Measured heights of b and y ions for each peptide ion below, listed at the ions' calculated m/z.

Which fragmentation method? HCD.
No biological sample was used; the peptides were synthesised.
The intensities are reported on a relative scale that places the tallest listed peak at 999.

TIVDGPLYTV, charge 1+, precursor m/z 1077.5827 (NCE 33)
215.14 999 b2
219.13 219 y2
382.20 268 y3
429.23 144 b4
486.26 171 b5
583.31 167 b6
592.33 409 y5
696.39 278 b7

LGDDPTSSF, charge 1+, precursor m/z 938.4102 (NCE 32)
166.09 68 y1
171.11 237 b2
253.12 96 y2
286.14 260 b3
340.15 105 y3
401.17 569 b4
538.25 999 y5
599.27 255 b6
686.30 158 b7
773.33 221 b8

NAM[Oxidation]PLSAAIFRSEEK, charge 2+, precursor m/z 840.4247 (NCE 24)
147.11 100 y1
186.09 131 b2
276.16 141 y2
333.12 618 b3
492.23 55 y4
543.26 93 b5
630.29 38 b6
648.33 55 y5
674.37 423 y12++
747.88 365 y13++
767.37 66 b14++
772.37 48 b8
783.40 102 y14++
795.40 194 y6
885.45 39 b9
908.48 95 y7
979.52 149 y8
1050.56 142 y9
1137.59 247 y10
1250.67 47 y11
1347.73 999 y12
1404.69 109 b13
1533.74 31 b14

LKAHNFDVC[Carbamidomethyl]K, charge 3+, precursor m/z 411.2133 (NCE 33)
147.11 999 y1
282.67 124 b5++
307.14 839 y2
406.21 331 y3
460.21 287 y7++
495.73 230 y8++
521.24 318 y4
559.77 300 y9++
668.31 199 y5
782.35 323 y6
919.41 132 y7

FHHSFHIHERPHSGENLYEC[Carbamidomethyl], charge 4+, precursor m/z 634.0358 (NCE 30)
179.05 887 y1
265.12 31 b6+++
285.13 470 b2
308.09 121 y2
397.18 15 b6++
422.19 79 b3
453.72 10 b7++
471.15 22 y3
509.23 27 b4
522.25 13 b8++
612.62 94 b15+++
650.63 999 b16+++
656.29 15 b5
664.82 18 b10++
688.33 299 b17+++
742.68 20 b18+++
781.88 46 b12++
785.70 15 b19+++
793.35 49 b6
825.40 45 b13++
906.44 31 b7
918.43 50 b15++
975.45 519 b16++
1031.99 257 b17++
1113.52 46 b18++

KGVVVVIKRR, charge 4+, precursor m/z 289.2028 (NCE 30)
175.12 366 y1
186.12 65 b2
224.49 7 y5+++
230.16 73 y3++
285.19 385 b3
286.70 485 y4++
327.23 17 b9+++
331.22 33 y2
336.24 999 y5++
384.26 354 b4
385.77 456 y6++
435.31 52 y7++
459.32 109 y3
483.33 37 b5
572.40 67 y4
671.47 12 y5

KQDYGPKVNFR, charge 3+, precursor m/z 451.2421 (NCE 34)
175.12 999 y1
257.16 51 b2
322.19 151 y2
332.20 45 y5++
372.19 134 b3
380.73 469 y6++
409.24 512 y7++
436.23 595 y3
490.77 935 y8++
535.30 875 y4
548.28 375 y9++
592.27 132 b5
612.31 510 y10++
663.39 276 y5
689.33 37 b6
760.45 256 y6
817.47 257 y7
980.53 101 y8
1095.56 41 y9